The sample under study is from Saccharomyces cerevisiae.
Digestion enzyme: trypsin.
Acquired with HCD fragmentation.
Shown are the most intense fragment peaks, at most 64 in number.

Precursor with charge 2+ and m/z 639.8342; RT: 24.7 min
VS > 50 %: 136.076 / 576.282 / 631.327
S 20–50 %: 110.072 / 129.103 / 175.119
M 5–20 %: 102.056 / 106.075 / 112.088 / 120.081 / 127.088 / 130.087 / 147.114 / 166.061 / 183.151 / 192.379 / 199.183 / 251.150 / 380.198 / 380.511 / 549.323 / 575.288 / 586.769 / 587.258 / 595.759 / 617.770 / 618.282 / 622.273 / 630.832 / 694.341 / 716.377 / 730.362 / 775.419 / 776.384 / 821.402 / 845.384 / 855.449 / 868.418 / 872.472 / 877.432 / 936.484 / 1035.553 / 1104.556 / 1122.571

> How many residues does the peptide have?
10 amino acid residues.

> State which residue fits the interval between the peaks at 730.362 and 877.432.
The residue matching the gap of 147.070 is phenylalanine (F), residue mass 147.068.

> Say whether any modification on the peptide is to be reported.
No.

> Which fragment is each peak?
175.119 y1 +R; 549.323 y4 +FIN; 775.419 y6 +PE; 872.472 y7 +P; 1122.571 y9 +SY; 730.362 b6; 877.432 b7 +F; 1104.556 b9 +IN; 855.449 y7-NH3; 630.832 precursor-H2O++; 631.327 precursor-NH3++; 102.056 Imm-E; 112.088 Imm-R-NH3; 120.081 Imm-F; 136.076 Imm-Y

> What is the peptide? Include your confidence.
RSYPPEFINR (99%)

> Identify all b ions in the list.
b6, b7 and b9.

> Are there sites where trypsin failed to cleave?
Number missed: 1, directly after R1.

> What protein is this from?
Heat shock protein 78, mitochondrial (HSP78, P33416), residues 687 to 696.